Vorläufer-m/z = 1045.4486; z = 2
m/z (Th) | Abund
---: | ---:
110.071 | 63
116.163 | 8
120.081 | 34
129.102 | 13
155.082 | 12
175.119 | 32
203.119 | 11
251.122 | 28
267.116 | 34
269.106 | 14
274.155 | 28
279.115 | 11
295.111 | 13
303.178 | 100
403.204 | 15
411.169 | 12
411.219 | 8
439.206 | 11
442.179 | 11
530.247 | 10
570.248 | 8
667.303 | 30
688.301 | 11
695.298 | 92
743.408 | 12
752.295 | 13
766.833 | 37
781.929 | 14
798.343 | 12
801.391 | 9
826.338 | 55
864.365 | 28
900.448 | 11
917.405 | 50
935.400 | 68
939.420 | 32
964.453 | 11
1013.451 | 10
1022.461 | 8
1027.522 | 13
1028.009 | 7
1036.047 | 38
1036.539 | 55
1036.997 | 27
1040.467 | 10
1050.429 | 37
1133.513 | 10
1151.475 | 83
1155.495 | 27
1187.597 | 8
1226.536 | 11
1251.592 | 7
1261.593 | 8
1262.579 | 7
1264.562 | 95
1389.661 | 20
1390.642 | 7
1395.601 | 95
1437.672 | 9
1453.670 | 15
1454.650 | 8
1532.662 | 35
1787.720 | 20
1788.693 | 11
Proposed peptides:
  C(pyrocam)LPGFHMLTDAGC(cam)TQDQR (0.75)
Precursor neutral mass: 2088.883 Da
Identified fragments:
y1 175.119
y2 303.178
y7 864.365
y8 935.400
y9 1050.429
y10 1151.475
y11 1264.562
y12 1395.601
y13 1532.662
y13(2+) 766.833
y16(2+) 917.405
b4 411.169
b6 695.298
b7 826.338
b8 939.420
b9 1040.467
b10 1155.495
b11 1226.536
b16 1787.720
b9-H2O 1022.461
a6 667.303
a7 798.343
int PG 155.082
int HM 269.106
int PGFH 439.206
int PGFHM 570.248
immonium H 110.071
immonium F 120.081

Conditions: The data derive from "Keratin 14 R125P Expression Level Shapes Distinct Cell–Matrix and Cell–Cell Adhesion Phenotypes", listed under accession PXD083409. In terms of species, the sample is from Homo sapiens. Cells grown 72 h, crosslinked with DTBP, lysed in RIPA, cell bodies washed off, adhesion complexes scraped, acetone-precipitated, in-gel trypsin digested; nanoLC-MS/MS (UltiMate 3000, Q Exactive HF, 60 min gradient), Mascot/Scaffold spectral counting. Recorded for this sample: material: integrin adhesion complexes from keratinocytes; time: 72 h culture; extract: DTBP-crosslinked integrin adhesion complex isolation, in-gel trypsin digestion. Protein cleavage by trypsin. The data come from Q Exactive HF.